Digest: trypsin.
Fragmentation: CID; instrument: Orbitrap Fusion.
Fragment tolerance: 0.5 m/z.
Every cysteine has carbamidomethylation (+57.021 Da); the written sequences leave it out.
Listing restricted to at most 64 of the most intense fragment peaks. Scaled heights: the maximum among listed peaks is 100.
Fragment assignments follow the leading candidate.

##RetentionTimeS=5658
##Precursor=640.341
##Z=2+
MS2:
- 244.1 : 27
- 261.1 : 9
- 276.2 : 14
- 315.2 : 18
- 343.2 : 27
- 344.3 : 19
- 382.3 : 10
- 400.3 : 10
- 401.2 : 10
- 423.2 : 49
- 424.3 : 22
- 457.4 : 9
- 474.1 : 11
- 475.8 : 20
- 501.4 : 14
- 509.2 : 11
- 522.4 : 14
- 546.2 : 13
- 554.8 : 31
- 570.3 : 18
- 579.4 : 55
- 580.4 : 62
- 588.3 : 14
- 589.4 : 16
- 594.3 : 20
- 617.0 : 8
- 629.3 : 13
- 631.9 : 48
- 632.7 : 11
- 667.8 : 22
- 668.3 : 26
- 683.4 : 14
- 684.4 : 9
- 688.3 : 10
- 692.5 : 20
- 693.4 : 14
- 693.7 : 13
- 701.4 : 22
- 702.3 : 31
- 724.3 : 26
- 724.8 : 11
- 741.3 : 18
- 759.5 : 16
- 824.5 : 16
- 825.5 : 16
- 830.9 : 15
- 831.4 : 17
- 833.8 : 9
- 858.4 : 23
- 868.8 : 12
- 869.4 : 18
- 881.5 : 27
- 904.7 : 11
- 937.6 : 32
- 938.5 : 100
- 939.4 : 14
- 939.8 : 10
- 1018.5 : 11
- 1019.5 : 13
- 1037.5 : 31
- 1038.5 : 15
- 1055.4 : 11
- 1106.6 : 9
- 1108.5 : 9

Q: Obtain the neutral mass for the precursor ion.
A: By the relation M = (m/z − 1.00728) × 2, M is 1278.667 Da.

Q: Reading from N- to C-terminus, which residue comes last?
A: R, arginine.

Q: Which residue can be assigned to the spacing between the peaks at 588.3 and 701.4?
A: The gap comes to 113.1. The residue that fits is leucine or isoleucine (L/I), residue mass 113.1.

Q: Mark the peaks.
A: 276.2 is y2 +TR | 423.2 is y3 +F | 522.4 is y4 +V | 579.4 is y5 +G | 692.5 is y6 +L | 937.6 is y9 +GGM | 554.8 is y11 2+ +AV | 244.1 is b3 +TAA | 343.2 is b4 +V | 400.3 is b5 +G | 457.4 is b6 +G | 588.3 is b7 +M | 701.4 is b8 +L | 1018.5 is y10-H2O | 1019.5 is y10-NH3 | 382.3 is b5-H2O | 570.3 is b7-H2O | 683.4 is b8-H2O | 315.2 is a4

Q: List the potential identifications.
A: TAAVGGMLGVFTR
Reliability: very strong, 99%